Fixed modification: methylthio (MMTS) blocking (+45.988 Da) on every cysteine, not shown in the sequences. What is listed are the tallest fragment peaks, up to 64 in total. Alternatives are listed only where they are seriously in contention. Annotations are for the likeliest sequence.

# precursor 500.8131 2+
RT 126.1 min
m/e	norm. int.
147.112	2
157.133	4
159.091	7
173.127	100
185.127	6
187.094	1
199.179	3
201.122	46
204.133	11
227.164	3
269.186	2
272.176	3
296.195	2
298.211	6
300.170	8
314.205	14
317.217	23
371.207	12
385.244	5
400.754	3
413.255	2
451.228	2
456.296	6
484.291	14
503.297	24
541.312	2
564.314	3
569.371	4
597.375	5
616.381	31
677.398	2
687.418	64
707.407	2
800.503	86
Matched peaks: 147.112 = y1; 204.133 = y2; 317.217 = y3; 503.297 = y4; 616.381 = y5; 687.418 = y6; 800.503 = y7; 400.754 = y7^2+; 201.122 = b2; 314.205 = b3; 385.244 = b4; 296.195 = b3-H2O; 173.127 = a2; 157.133 = int. LA-CO; 185.127 = int. LA; 272.176 = int. LW-CO; 298.211 = int. LLA; 300.170 = int. LW; 371.207 = int. ALW; 413.255 = int. LWL; 484.291 = int. LALW; 159.091 = immonium W
Best candidate: SLLALWLGK - 99%
PTMs: none; Chemical formula: C49H81N11O11; Calculated monoisotopic mass: 999.6117 Da; Matched intensity: 93%; Bonds covered: 7 of 8; Protein: 40S ribosomal protein S23 (POCTA_138.1.T0050245, A0A8S1TQY0); Location: 130-138; Order not shown by the fragments: S1-L2

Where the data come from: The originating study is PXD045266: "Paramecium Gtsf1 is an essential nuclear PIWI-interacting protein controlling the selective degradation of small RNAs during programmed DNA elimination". The origin of the sample is Paramecium triaurelia. Digested with trypsin. The measurements were made on LTQ Orbitrap Elite.